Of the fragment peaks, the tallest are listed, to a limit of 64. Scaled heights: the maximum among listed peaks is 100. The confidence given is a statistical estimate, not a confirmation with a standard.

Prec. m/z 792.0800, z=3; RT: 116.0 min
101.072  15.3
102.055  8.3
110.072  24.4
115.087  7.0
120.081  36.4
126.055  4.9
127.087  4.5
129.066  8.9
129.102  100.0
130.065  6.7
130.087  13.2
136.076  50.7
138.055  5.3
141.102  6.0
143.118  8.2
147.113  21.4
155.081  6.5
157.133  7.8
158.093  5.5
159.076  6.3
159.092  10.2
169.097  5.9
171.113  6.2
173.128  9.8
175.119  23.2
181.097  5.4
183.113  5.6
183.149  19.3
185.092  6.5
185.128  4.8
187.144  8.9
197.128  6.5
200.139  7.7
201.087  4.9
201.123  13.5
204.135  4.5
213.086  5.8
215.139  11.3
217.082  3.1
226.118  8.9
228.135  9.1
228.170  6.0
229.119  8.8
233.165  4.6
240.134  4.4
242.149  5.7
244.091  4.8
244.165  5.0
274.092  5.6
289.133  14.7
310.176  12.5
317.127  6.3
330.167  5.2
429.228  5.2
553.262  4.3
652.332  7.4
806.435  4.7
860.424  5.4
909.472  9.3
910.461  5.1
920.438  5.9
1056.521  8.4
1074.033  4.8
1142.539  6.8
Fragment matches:
y1-H2O 129.102
imm Y 136.076
imm F 120.081
y1 147.113
imm Q 101.072
y1-NH3 130.087
y2 310.176
y8 909.472
imm E 102.055
y5 652.332
b2 228.170
y19++ 1074.033
y4 553.262
What it could be:
1) KVVELAQDKGSYFGSLVQDYK - high, 90%
Modified residues: none
Calculated mass: 2373.2216 Da
Explained intensity: 43%
Measured neutral mass: 2373.218 Da
Order taken from the database: K1-V2, V3-F13, G14-L16, Q18-D19

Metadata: This one is from Homo sapiens. Sample conditions: material: peripheral blood mononuclear cells; treatment: inflammatory stimulation plus dexamethasone; extract: cytoplasmic proteins. Protease for the digest: trypsin. Which fragmentation method? HCD.